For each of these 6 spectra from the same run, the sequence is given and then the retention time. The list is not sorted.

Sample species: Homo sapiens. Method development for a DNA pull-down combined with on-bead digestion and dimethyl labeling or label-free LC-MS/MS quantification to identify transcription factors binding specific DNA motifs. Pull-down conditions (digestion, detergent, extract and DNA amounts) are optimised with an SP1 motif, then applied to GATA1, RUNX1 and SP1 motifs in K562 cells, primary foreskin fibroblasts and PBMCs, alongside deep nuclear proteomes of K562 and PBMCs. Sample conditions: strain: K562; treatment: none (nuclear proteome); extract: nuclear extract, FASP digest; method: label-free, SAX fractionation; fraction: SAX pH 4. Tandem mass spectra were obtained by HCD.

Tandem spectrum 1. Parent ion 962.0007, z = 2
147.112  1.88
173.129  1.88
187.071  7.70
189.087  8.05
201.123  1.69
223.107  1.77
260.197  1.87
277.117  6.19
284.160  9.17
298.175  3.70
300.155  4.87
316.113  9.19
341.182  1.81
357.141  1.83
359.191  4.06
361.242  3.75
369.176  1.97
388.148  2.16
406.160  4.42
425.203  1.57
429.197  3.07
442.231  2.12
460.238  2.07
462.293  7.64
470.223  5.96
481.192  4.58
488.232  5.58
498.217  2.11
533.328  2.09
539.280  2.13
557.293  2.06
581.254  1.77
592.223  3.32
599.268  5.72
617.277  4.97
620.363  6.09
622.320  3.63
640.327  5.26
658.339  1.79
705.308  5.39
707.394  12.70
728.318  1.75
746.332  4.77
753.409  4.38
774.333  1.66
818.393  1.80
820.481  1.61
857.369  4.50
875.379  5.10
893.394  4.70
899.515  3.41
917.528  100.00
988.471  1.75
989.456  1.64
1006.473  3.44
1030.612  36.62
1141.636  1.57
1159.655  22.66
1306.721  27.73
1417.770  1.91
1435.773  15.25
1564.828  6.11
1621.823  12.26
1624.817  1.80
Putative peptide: TSIGEEFELPISSATTIK
ID confidence: 0.99
Fragment matches: {"y1": 147.112, "int SI-CO": 173.129, "int GE": 187.071, "b2": 189.087, "int SI": 201.123, "y2": 260.197, "int EF": 277.117, "b3-H2O": 284.160, "int PIS": 298.175, "int IGE": 300.155, "int GEE": 316.113, "b4-H2O": 341.182, "b4": 359.191, "y3": 361.242, "int EEF-H2O": 388.148, "int EEF": 406.160, "int IGEE": 429.197, "a5": 460.238, "y4": 462.293, "b5-H2O": 470.223, "b5": 488.232, "y5": 533.328, "int PISSAT": 557.293, "b6-H2O": 599.268, "b6": 617.277, "y6": 620.363, "y7": 707.394, "b7-H2O": 746.332, "y8": 820.481, "b8-H2O": 875.379, "b8": 893.394, "y9-H2O": 899.515, "y9": 917.528, "b9-H2O": 988.471, "b9": 1006.473, "y10": 1030.612, "y11-H2O": 1141.636, "y11": 1159.655, "y12": 1306.721, "y13-H2O": 1417.770, "y13": 1435.773, "y14": 1564.828, "y15": 1621.823}
Eluted at 152.7 min

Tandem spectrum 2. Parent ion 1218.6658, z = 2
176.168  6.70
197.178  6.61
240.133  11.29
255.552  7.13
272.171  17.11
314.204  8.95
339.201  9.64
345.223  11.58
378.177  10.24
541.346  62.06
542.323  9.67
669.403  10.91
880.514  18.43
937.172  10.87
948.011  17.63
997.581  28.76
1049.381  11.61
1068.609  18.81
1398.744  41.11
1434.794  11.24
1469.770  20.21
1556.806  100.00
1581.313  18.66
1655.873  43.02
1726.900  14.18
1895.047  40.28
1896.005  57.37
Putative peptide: LLSLDPAAVSAGC[+57.0215]LASLQQPVGIR
ID confidence: 0.99
Fragment matches: {"int PAA": 240.133, "b3": 314.204, "int PAAV": 339.201, "y3": 345.223, "y5": 541.346, "b5": 542.323, "y6": 669.403, "b9": 880.514, "y19++": 948.011, "y9": 997.581, "y10": 1068.609, "y13": 1398.744, "y14": 1469.770, "y15": 1556.806, "y16": 1655.873, "y17": 1726.900, "y19": 1895.047, "b19": 1896.005}
Eluted at 189.9 min

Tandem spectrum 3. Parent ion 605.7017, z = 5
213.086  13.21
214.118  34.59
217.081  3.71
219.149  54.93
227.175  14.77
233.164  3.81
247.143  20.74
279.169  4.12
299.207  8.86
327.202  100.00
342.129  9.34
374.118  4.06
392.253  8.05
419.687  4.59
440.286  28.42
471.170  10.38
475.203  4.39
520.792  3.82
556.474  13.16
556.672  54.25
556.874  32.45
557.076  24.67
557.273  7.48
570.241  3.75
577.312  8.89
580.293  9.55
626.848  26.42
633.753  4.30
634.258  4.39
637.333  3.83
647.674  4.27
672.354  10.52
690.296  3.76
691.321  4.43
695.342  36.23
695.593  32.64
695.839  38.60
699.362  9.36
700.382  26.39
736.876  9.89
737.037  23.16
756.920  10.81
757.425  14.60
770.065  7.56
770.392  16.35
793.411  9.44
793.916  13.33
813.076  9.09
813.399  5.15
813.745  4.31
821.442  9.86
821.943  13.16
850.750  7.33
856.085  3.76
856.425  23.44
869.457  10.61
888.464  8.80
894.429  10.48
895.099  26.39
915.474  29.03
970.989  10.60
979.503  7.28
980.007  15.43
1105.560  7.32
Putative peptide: FVPDEEVGGHQGMELFVQRPEFHALR
ID confidence: 0.99
Fragment matches: {"int VGG": 214.118, "a2": 219.149, "b2": 247.143, "int PDE": 342.129, "int DEE": 374.118, "int PDEE": 471.170, "y24^5": 556.474, "int PDEEV": 570.241, "y9++": 577.312, "y10++": 626.848, "y11++": 700.382, "y19+++": 737.037, "y12++": 756.920, "y12++ M+1": 757.425, "y20+++": 770.065, "y21+++": 813.076, "y13++": 821.442, "y13++ M+1": 821.943, "y22+++": 856.085, "y7": 869.457, "y23+++": 894.429, "y15++": 915.474, "y16-NH3++": 970.989, "y16++": 979.503, "y16++ M+1": 980.007}
Eluted at 118.0 min

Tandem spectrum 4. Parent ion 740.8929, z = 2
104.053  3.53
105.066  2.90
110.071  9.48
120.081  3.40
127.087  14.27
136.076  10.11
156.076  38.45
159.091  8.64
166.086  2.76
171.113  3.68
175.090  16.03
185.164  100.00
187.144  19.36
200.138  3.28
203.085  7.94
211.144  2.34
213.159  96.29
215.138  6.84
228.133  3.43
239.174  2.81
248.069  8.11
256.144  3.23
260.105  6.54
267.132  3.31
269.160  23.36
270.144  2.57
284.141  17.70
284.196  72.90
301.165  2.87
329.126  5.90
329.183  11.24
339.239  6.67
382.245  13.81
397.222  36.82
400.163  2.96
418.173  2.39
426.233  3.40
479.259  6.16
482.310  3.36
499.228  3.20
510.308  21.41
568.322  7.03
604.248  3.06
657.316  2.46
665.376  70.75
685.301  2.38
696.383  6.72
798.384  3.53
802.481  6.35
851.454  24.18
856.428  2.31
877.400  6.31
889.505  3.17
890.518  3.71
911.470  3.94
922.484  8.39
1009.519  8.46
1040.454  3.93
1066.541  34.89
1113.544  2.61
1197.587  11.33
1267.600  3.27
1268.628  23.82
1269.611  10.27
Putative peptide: LVAMGSAWPWLLH
ID confidence: 0.99
Fragment matches: {"imm(M)": 104.053, "imm(H)": 110.071, "y1": 156.076, "imm(W)": 159.091, "int VA": 171.113, "int AM-CO": 175.090, "a2": 185.164, "int AM": 203.085, "b2": 213.159, "int AMG": 260.105, "y2": 269.160, "b3": 284.196, "y3": 382.245, "b4-H2O": 397.222, "y6++": 426.233, "int PWLL": 510.308, "y4": 568.322, "y5": 665.376, "y6": 851.454, "y7": 922.484, "y8": 1009.519, "y9": 1066.541, "y10": 1197.587, "y11": 1268.628}
Eluted at 203.6 min

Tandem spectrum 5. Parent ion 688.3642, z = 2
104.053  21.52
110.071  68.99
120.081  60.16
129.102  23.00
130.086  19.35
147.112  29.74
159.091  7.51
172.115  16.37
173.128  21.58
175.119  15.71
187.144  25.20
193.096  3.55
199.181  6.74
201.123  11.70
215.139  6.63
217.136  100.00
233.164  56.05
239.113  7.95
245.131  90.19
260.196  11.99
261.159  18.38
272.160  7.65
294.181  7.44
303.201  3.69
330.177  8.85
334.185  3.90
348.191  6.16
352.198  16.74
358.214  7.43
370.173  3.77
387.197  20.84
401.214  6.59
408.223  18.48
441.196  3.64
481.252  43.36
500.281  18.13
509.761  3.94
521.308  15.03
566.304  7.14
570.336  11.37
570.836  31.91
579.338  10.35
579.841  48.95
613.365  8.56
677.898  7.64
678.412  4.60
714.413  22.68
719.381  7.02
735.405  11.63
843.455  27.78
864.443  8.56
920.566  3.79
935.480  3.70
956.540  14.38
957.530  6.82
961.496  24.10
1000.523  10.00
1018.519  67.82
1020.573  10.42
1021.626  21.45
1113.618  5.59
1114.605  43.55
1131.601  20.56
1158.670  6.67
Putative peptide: MLIGPEDVINFK
ID confidence: 0.90
Fragment matches: {"imm(M)": 104.053, "imm(F)": 120.081, "y1-H2O": 129.102, "y1-NH3": 130.086, "y1": 147.112, "a2": 217.136, "b2": 245.131, "y2": 294.181, "b3": 358.214, "y3": 408.223, "int PEDV": 441.196, "y8++": 481.252, "y9++": 509.761, "y4": 521.308, "y10++": 566.304, "y6": 735.405, "y7": 864.443, "y8": 961.496, "y9": 1018.519, "y10": 1131.601}
Eluted at 150.2 min

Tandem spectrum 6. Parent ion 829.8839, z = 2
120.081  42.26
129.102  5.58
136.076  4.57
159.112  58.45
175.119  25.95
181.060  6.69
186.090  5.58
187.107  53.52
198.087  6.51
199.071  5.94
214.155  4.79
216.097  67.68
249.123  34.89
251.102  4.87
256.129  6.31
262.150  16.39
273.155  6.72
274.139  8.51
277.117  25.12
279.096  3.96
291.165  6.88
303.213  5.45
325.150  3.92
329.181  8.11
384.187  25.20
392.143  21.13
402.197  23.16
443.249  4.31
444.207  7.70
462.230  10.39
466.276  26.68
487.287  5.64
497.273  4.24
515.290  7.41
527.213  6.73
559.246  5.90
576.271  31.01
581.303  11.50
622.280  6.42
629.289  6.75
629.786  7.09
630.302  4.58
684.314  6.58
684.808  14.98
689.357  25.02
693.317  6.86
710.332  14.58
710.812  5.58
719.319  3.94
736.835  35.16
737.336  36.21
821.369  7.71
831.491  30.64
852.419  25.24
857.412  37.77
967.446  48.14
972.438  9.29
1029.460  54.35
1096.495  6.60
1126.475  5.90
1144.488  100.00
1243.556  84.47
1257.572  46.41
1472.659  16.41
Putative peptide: SVSQIDGDFEDYKR
ID confidence: 0.99
Fragment matches: {"imm(F)": 120.081, "imm(Y)": 136.076, "a2": 159.112, "y1": 175.119, "b2": 187.107, "int SQ-H2O": 198.087, "int SQ": 216.097, "int FE-CO": 249.123, "int DY-CO": 251.102, "b3-H2O": 256.129, "b3": 274.139, "int FE": 277.117, "int DY": 279.096, "y2": 303.213, "int SQI": 329.181, "b4-H2O": 384.187, "int DFE": 392.143, "b4": 402.197, "int SQID": 444.207, "y3": 466.276, "b5-H2O": 497.273, "y4": 581.303, "y10++": 629.289, "y10++ M+1": 629.786, "b6": 630.302, "y11-H2O++": 684.314, "y11-NH3++": 684.808, "y11++": 693.317, "y12++": 736.835, "y12++ M+1": 737.336, "prec-NH3++": 821.369, "y6": 857.412, "y7": 972.438, "y8": 1029.460, "y9-H2O": 1126.475, "y9": 1144.488, "y10": 1257.572, "y12": 1472.659}
Eluted at 45.8 min